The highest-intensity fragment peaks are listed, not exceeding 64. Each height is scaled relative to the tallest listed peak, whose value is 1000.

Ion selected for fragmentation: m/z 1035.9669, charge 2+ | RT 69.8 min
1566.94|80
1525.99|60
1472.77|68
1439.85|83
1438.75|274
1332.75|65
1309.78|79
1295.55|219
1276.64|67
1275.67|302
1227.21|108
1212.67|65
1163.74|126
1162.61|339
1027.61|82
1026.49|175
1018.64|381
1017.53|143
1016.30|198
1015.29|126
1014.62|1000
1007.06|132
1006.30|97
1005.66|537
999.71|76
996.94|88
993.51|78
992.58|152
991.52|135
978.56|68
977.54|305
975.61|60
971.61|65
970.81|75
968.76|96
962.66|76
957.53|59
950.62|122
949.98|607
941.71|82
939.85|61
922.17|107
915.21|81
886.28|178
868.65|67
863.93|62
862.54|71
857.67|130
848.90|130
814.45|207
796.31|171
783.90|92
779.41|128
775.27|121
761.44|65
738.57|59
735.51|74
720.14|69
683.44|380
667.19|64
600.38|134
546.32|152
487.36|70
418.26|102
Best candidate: [Carbamyl]-EGAGFQYLQGYMHQWGR, 0.85
Modifications: carbamylation on the N-terminus; Chemical formula: C93H127N27O26S; Theoretical neutral mass: 2069.9166 Da; Mass error: +1.3 ppm; Share of listed intensity explained: 40%; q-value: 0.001; Species: Acidithiobacillus caldus
Peak annotations: 949.98 [y16++] | 683.44 [y5] | 1162.61 [y9] | 977.54 [y7] | 1275.67 [y10] | 1438.75 [y11] | 814.45 [y6] | 886.28 [y14++] | 796.31 [b7] | 546.32 [y4] | 857.67 [y13++] | 779.41 [b7-NH3] | 1163.74 [y9 isotope] | 418.26 [y3] | 783.90 [y12++] | 1439.85 [y11 isotope] | 1566.94 [y12] | 487.36 [b5-H2O] | 720.14 [y11++] | 978.56 [y7 isotope] | 1276.64 [y10 isotope]

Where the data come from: organism=Acidithiobacillus caldus. Recorded for this sample: strain: DSM 8584; genome: GCF_000175575.2; setting: axenic continuous culture, 38 °C; medium: Mackintosh basal salt medium with 5 mM potassium tetrathionate, pH 2.0. Proteins were digested with trypsin. Setup: LTQ Orbitrap Elite, CID. Fragments were measured at unit resolution, so match them within 0.5 m/z.